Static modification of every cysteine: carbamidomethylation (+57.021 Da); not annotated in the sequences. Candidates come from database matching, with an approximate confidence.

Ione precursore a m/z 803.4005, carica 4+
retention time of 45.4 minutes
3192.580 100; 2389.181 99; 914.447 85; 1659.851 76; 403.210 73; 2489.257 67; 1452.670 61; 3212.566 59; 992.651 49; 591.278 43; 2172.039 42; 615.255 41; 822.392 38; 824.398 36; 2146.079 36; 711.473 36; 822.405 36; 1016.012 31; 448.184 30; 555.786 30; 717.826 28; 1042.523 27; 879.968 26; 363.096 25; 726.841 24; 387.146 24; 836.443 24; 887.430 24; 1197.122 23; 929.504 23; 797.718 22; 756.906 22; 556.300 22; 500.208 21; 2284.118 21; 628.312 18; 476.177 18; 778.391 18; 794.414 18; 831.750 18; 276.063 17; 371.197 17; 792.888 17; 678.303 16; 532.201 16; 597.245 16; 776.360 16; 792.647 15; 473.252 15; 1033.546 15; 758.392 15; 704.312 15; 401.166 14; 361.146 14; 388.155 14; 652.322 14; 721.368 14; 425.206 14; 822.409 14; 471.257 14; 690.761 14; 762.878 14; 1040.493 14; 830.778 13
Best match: AVRPCHTPFDGDVVFALASGAKPLGEDPMR (90%)
PTMs: only the fixed ones | Explained intensity: 44% | Protein: L-aminopeptidase/D-esterase dmpA (CCNA_02269, A0A0H3C8M9) | Taxon: Caulobacter vibrioides | Order not fixed by the main ion series: A1-H6, P8-D10, G11-D12, A16-L17, A18-A21, P23-L24, G25-D27, P28-R30
Matched peaks:
- y3, 403.210
- y6, 704.312
- y8, 914.447
- y9, 1042.523
- y15++, 756.906
- y16, 1659.851
- y17++, 879.968
- y18++, 929.504
- y23, 2389.181
- b6, 721.368
- b7, 822.405
- b10++, 591.278
- b13, 1452.670
- b13++, 726.841
- b14++, 776.360
- b17+++, 628.312
- b24+++, 836.443
- b13-H2O++, 717.826
- b20-H2O++, 1040.493
- b24-H2O, 2489.257
- a7, 794.414
- internal PFDGD, 532.201

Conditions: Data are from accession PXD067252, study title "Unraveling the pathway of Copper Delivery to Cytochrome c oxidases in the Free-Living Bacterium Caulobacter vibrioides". The sample was taken from Caulobacter vibrioides NA1000. Sample details: strain: NA1000; material: whole cells. The digest was prepared with trypsin. Spectra from timsTOF Pro.